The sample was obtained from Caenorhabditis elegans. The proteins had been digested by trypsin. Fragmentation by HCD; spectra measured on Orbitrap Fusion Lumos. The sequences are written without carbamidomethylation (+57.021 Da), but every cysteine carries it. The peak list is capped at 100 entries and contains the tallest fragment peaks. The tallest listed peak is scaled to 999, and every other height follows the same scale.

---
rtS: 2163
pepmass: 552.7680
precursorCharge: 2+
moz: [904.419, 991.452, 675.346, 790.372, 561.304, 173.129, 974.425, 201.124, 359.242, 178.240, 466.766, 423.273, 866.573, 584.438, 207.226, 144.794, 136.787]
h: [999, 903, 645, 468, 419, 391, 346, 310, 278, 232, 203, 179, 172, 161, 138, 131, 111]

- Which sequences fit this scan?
  LSNDNSDLAR
Posterior probability: 99%

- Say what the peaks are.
  173.129 = a2, 201.124 = b2, 359.242 = y3, 561.304 = y5, 675.346 = y6, 790.372 = y7, 904.419 = y8, 974.425 = y9-NH3, 991.452 = y9

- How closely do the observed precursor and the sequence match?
  The calculated m/z equals 552.7676; accordingly, the error equals +0.7 ppm.

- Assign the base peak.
  Assignment for m/z 904.419: y8, i.e. the last 8 residues (NDNSDLAR), charge 1+.

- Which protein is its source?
  Myosin-1 (myo-1, P02567), residues 1287 to 1296.

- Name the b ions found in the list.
  b2.